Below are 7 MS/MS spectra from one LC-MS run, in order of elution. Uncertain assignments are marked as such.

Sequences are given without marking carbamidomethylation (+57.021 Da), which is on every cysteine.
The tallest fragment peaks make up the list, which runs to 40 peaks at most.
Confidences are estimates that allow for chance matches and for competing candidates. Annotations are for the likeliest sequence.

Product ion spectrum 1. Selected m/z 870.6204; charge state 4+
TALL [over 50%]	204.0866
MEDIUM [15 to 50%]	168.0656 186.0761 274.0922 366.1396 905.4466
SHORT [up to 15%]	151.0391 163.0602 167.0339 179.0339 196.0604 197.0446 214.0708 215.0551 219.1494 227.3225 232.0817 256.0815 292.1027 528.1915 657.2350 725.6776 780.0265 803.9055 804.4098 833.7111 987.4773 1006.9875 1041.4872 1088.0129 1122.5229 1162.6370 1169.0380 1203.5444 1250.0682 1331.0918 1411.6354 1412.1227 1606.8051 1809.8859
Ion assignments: no assignments
Possible sequences: unknown

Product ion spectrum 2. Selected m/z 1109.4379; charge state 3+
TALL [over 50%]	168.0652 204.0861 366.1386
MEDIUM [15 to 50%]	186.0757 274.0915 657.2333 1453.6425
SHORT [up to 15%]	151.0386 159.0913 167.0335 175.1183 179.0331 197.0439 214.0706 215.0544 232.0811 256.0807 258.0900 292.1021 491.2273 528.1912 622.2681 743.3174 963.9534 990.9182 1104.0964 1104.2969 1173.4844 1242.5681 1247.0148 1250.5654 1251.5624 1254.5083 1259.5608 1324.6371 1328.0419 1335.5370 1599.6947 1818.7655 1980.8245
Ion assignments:
491.23 y4
622.27 y5 +M
743.32 b7-NH3
168.07 oxonium HexNAc-2H2O
186.08 oxonium HexNAc-H2O
204.09 oxonium HexNAc
274.09 oxonium NeuAc-H2O
292.10 oxonium NeuAc
366.14 oxonium HexHexNAc
528.19 oxonium Hex2HexNAc
657.23 oxonium HexHexNAcNeuAc
990.92 Y4++
1250.57 Y0
1453.64 Y1
1818.77 Y3
1980.82 Y4
159.09 imm W
1251.56 Y0 iso1
Possible sequences: {"LGNWSAMPSCK with an N-glycan of about 2076 Da, composition not settled": "good"}

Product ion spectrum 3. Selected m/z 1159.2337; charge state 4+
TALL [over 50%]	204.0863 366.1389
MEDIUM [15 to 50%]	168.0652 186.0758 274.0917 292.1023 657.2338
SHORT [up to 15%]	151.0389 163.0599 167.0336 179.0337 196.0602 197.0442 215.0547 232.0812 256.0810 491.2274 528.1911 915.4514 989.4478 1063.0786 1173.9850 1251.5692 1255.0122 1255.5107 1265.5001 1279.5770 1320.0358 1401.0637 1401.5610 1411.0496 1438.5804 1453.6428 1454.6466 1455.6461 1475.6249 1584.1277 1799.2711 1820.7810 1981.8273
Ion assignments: no assignments
Possible sequences: none found

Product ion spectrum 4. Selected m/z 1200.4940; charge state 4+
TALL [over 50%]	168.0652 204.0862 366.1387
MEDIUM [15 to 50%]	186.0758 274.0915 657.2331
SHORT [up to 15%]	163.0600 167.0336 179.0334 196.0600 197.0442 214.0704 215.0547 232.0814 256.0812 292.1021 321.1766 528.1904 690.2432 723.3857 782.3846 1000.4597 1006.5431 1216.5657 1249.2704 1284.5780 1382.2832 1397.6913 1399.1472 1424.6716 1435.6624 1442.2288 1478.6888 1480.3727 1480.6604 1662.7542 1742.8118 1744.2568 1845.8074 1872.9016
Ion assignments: no assignments
Possible sequences: none found

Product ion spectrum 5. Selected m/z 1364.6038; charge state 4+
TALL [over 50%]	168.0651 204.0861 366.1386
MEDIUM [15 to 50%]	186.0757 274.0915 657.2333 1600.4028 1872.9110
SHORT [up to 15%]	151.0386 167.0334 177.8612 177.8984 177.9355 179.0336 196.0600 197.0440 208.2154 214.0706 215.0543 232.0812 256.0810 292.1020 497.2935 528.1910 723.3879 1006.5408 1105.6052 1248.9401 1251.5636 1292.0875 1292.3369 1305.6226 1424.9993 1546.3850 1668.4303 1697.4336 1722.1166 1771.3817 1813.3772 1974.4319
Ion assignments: no assignments
Possible sequences: unassigned

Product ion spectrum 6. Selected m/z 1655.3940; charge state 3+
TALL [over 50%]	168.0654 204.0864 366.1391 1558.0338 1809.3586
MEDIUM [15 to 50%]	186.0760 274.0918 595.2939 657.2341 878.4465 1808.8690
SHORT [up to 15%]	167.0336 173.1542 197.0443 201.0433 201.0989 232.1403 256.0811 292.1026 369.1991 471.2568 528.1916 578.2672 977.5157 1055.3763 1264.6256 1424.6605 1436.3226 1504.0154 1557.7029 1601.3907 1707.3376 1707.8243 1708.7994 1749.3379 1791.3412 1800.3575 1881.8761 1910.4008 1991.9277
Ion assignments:
232.14 y2 +GR
369.20 y3 +H
595.29 y5 +PE
878.45 y8 +PSV
977.52 y9 +V
1264.63 y12 +GTE
1424.66 y13 +C
1881.88 y17
471.26 b5
578.27 y5-NH3
168.07 oxonium HexNAc-2H2O
186.08 oxonium HexNAc-H2O
204.09 oxonium HexNAc
366.14 oxonium HexHexNAc
528.19 oxonium Hex2HexNAc
1808.87 Y1++
1910.40 Y2++
1809.36 Y1++ iso1
Possible sequences: {"SLGNVNFTVSAEALESQELCGTEVPSVPEHGR, glycosylated (about 1550 Da of glycan, composition uncertain), taking the precursor as the M+1 isotope peak": "good"}

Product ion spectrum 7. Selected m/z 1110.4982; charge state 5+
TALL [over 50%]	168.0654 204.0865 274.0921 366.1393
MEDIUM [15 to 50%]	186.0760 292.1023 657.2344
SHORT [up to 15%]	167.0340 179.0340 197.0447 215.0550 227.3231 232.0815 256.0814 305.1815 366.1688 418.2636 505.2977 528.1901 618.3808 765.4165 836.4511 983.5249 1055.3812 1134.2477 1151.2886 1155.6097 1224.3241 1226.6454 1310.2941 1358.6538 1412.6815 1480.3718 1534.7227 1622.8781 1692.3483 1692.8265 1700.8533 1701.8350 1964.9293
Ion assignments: no assignments
Possible sequences: not identified

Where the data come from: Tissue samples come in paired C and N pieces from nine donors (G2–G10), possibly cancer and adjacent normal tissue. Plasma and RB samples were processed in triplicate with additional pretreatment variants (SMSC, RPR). Recorded for this sample: material: plasma. The peptides result from digestion with trypsin. Fragmented using HCD.